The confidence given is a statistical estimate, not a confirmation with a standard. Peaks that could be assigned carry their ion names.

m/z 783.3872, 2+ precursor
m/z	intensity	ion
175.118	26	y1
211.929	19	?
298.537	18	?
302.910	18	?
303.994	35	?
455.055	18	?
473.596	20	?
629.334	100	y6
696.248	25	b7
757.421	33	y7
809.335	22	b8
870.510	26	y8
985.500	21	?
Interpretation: SGPSDHDLKPNAATR - high, 90%
Modifications: none; Molecular formula: C64H104N22O24; Calculated monoisotopic mass: 1564.7594 Da; Precursor error: +0.3 ppm; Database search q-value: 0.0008; Protein: Phosphatidylinositol 3-kinase catalytic subunit type 3 (PIK3C3, Q8NEB9); Protein's organism: Homo sapiens; Neutral mass: 1564.760 Da; Order taken from the database: S1-D7, P10-T14

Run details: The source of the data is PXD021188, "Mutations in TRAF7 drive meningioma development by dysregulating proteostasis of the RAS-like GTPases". In terms of species, the sample is from Homo sapiens. Sample conditions: material: primary meningeal cells; extract: tryptic digest, total proteome. The sample was digested using trypsin. Acquired on Q Exactive HF.